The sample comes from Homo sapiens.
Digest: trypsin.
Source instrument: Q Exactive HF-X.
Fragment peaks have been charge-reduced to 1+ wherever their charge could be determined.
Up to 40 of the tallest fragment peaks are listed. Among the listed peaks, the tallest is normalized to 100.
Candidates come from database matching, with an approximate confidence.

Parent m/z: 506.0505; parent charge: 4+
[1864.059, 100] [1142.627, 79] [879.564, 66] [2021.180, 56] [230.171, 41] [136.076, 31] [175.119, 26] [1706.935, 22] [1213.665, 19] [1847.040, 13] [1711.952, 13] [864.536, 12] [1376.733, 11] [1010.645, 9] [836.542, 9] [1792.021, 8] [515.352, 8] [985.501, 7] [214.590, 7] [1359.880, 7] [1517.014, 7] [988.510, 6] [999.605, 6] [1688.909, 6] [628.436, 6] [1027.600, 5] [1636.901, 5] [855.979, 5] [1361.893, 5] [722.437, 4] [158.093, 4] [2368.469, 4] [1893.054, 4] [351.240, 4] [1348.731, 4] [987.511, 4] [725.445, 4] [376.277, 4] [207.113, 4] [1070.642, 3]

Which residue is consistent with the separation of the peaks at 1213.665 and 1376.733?
Gap 163.068: tyrosine (Y), residue mass 163.063.

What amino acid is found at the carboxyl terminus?
Arginine, symbol R.

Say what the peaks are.
175.119 = y1 +R; 879.564 = y5; 351.240 = b3(2+) +(tmt)-GK(tmt)G; 864.536 = b4 +Y; 1027.600 = b5 +Y; 1142.627 = b6 +D; 1213.665 = b7 +A; 1376.733 = b8 +Y; 158.093 = y1-NH3; 515.352 = y2-NH3; 628.436 = y3-NH3; 836.542 = a4; 999.605 = a5; 1348.731 = a8; 2021.180 = parent; 136.076 = immonium Y; 230.171 = tag ion

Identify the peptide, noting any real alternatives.
(tmt)-GK(tmt)GYYDAYLK(tmt)R (prob. 0.99)

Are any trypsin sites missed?
Cleavage was missed after K2 and K10, for a total of 2.

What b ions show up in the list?
b3, b4, b5, b6, b7 and b8.

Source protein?
5-formyltetrahydrofolate cyclo-ligase (MTHFS, P49914), residues 149 to 159.